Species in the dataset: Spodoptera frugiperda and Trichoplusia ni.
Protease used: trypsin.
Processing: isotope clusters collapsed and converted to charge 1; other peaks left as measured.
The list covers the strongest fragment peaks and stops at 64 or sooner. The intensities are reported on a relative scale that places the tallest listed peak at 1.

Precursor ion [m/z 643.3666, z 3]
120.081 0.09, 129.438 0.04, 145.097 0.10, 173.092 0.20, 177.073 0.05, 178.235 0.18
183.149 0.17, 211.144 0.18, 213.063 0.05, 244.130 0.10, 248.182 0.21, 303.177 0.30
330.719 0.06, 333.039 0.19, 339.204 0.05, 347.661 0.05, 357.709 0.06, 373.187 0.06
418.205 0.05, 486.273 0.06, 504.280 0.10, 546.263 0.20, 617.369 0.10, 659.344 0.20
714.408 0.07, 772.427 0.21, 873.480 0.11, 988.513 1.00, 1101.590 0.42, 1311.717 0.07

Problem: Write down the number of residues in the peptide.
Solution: Residues: 17.

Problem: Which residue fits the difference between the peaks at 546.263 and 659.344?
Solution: Difference 113.081, in line with leucine or isoleucine (L/I) (residue mass 113.084).

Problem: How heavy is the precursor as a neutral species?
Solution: The m/z less the proton mass (1.00728), all multiplied by 3, is 1927.078 Da.

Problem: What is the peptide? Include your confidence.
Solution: TAAFLLPIIN(deam)TLLQDQR (confident, 99%)

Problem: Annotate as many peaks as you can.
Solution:
  120.081 immonium F
  145.097 a2+
  173.092 b2+
  183.149 int LP-CO
  211.144 int LP
  244.130 b3+
  303.177 y2+
  373.187 b4-H2O+
  418.205 y3+
  486.273 b5-H2O+
  504.280 b5+
  546.263 y4+
  617.369 b6+
  659.344 y5+
  714.408 b7+
  772.427 y6+
  873.480 y7+
  988.513 y8+
  1101.590 y9+
  1311.717 y11+